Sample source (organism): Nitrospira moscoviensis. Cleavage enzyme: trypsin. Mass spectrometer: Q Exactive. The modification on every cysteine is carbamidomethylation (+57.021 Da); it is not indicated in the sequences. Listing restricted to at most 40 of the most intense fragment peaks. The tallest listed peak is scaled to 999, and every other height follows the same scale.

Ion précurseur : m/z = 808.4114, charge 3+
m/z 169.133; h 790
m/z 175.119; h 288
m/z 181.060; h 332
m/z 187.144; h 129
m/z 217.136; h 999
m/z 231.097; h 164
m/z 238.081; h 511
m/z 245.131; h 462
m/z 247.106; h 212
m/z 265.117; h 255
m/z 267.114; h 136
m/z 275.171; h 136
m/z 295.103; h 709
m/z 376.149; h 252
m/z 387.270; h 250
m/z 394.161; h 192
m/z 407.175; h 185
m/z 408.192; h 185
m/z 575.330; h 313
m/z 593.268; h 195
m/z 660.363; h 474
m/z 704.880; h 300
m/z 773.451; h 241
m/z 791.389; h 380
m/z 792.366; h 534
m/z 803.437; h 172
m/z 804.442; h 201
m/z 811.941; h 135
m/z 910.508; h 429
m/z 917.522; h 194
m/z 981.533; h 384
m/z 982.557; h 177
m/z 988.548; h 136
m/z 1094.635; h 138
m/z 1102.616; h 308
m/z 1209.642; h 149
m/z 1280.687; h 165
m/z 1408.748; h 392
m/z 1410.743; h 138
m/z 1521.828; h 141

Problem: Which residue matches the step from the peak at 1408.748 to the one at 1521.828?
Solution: The gap is 113.080, which matches leucine or isoleucine (L/I), residue mass 113.084.

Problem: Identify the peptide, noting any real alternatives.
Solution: IMYTEYTLGAADLAHISADVIR, probability 99%

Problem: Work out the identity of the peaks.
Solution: 175.119 (y1), 217.136 (a2), 231.097 (int. TE), 245.131 (b2), 247.106 (int. YT-H2O), 265.117 (int. YT), 376.149 (int. YTE-H2O), 387.270 (y3), 394.161 (int. YTE), 408.192 (b3), 660.363 (y6), 704.880 (y14^2), 773.451 (y7), 803.437 (y16-NH3^2), 811.941 (y16^2), 910.508 (y8), 981.533 (y9), 1094.635 (y10), 1209.642 (y11), 1280.687 (y12), 1408.748 (y14), 1521.828 (y15)

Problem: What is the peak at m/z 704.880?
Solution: m/z 704.880, ion y14^2, the last 14 residues (GAADLAHISADVIR), charge 2+.